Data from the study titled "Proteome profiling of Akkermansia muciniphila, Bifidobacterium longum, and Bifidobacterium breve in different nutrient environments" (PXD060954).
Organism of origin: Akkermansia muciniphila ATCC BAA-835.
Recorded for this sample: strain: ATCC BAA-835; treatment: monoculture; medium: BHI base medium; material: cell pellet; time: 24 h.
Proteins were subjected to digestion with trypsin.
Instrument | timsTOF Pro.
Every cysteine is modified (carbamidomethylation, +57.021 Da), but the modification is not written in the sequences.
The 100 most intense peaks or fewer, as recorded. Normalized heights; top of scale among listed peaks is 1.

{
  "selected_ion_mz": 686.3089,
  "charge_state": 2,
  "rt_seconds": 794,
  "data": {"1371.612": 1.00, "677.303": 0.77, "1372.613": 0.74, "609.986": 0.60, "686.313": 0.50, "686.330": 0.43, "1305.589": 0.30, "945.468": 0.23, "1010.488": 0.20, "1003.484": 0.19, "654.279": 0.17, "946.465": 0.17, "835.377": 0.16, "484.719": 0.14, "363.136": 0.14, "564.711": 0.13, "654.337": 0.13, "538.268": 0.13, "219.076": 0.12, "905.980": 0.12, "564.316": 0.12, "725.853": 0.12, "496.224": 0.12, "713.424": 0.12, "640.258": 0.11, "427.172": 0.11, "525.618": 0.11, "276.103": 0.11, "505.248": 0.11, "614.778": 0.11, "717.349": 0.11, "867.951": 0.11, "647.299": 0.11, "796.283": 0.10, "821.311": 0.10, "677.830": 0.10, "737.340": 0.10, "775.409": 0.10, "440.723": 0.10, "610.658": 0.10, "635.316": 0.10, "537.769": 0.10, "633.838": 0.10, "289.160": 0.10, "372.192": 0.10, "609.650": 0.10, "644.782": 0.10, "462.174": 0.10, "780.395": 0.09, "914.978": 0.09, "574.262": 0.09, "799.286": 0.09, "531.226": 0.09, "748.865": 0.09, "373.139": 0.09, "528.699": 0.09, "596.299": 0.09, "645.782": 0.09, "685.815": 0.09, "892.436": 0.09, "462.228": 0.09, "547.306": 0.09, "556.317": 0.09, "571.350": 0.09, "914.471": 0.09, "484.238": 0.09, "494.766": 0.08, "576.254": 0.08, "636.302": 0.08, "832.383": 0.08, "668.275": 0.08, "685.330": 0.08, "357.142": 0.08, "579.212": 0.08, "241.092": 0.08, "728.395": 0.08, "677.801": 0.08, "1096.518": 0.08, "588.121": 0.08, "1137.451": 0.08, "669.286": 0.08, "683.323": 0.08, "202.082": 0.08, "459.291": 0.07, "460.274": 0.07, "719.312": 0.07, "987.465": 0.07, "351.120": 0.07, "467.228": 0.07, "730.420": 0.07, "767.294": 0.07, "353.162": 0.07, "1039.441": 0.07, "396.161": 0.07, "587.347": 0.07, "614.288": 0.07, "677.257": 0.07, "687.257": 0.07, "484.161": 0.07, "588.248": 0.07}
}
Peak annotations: [(460.27, "y4"), (547.31, "y5"), (775.41, "y7"), (505.25, "y9++"), (1096.52, "y10"), (614.29, "y11++"), (276.10, "b3"), (363.14, "b4"), (677.30, "parent-H2O++"), (686.31, "parent++"), (1371.61, "parent"), (677.80, "parent-H2O++ isotope"), (1372.61, "parent isotope")]
Candidates, best first:
1. GSMSSM(+15.99)DLSAIEK (0.90)
Mass error: -1.8 ppm; Protein: Type III restriction protein res subunit (Amuc_1522, B2ULF6); Measured neutral mass: 1370.603 Da; Residues whose order the peaks leave open: G1-S2, S5-M6, D7-L8, A10-K13